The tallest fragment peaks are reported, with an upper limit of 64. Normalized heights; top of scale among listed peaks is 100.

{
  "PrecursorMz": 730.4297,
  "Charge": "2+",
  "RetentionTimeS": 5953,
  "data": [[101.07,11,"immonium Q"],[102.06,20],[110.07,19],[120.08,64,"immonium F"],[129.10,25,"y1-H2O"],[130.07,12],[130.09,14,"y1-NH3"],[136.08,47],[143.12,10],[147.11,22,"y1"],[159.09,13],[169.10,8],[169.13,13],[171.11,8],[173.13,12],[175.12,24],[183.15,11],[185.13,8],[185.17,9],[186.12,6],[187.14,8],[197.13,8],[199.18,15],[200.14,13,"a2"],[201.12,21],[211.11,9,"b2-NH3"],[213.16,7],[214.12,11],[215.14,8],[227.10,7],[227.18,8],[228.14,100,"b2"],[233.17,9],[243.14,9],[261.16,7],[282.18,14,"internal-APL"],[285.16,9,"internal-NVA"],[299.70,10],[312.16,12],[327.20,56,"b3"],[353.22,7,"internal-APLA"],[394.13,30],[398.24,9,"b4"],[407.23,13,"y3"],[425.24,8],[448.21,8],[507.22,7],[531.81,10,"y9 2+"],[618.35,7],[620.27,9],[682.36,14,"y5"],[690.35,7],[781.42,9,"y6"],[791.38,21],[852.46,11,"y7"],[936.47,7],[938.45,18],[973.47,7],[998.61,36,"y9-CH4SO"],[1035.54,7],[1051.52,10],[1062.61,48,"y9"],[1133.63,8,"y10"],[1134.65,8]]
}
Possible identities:
1) LNVAPLAVFQM(+15.99)LK: fairly confident, 90%
Mods: oxidation on M11; Formula: C68H114N16O17S; Matched intensity: 49%; Bond coverage: 8 of 12; Neutral mass: 1458.845 Da

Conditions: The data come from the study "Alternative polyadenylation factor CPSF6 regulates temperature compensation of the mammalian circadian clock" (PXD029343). Sample species: Homo sapiens. The peptides result from digestion with trypsin. Acquired on Q Exactive HF with HCD.